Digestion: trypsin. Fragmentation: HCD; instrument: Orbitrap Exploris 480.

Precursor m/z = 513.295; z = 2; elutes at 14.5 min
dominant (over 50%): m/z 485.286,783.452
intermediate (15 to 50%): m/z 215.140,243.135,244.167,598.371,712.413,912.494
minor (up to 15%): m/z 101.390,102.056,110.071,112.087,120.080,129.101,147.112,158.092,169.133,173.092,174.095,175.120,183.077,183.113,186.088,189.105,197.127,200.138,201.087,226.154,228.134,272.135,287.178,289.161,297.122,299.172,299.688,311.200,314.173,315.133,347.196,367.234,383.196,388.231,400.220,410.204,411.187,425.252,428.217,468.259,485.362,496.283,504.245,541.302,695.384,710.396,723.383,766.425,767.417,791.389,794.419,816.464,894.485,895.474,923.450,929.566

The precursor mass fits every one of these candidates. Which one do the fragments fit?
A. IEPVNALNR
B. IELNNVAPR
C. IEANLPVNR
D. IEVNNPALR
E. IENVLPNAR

C, IEANLPVNR.

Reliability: 0.99
Fragment assignments: y1+ +R at 175.120, y2+ +N at 289.161, y3+ +V at 388.231, y4+ +P at 485.286, y5+ +L at 598.371, y5++ at 299.688, y6+ +N at 712.413, y7+ +A at 783.452, y8+ +E at 912.494, b2+ +IE at 243.135, b3+ +A at 314.173, b4+ +N at 428.217, b5+ +L at 541.302, y1-NH3+ at 158.092, y2-NH3+ at 272.135, y4-NH3+ at 468.259, y6-NH3+ at 695.384, y7-NH3+ at 766.425, y8-H2O+ at 894.485, y8-NH3+ at 895.474, b4-H2O+ at 410.204, b4-NH3+ at 411.187, a2+ at 215.140, a4+ at 400.220, PV-CO internal at 169.133, EA-CO internal at 173.092, EA-H2O internal at 183.077, AN internal at 186.088, PV internal at 197.127, EA internal at 201.087, NL internal at 228.134, EAN-H2O internal at 297.122, ANL internal at 299.172, EAN internal at 315.133, E immonium at 102.056, R-NH3 immonium at 112.087